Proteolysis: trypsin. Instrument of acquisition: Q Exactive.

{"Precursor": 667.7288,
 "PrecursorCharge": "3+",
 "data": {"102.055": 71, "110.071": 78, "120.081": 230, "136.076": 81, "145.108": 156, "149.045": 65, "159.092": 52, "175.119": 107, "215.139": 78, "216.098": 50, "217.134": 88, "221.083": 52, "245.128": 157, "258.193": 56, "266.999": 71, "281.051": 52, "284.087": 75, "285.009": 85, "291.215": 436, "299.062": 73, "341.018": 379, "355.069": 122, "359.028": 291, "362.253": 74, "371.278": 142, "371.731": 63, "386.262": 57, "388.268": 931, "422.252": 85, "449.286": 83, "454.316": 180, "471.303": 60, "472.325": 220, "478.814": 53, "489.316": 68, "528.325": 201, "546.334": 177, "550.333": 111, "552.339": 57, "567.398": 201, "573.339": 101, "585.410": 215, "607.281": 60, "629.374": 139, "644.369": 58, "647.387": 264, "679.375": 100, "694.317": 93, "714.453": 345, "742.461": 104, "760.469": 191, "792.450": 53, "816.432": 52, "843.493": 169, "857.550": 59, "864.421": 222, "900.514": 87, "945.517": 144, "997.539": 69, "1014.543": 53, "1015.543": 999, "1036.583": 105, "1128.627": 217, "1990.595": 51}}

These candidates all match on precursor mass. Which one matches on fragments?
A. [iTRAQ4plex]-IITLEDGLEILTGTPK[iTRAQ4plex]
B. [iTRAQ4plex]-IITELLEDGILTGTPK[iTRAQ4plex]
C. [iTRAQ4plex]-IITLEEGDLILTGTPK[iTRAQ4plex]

The answer is C. Number of matched b and y ions: 13 for A, 12 for B and 16 for C.

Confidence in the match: 0.99
Identified fragments:
ion	m/z
imm(E)	102.055
tag ion	145.108
IT internal	215.139
b1	258.193
y1	291.215
b2	371.278
y6-H2O++	371.731
y2	388.268
b3-H2O	454.316
y3-H2O	471.303
b3	472.325
y3	489.316
y4-H2O	528.325
y4	546.334
b4-H2O	567.398
b4	585.410
y5-H2O	629.374
y11++	644.369
y5	647.387
b5	714.453
y6-H2O	742.461
y6	760.469
b6	843.493
b7	900.514
b8-H2O	997.539
b8	1015.543
b9	1128.627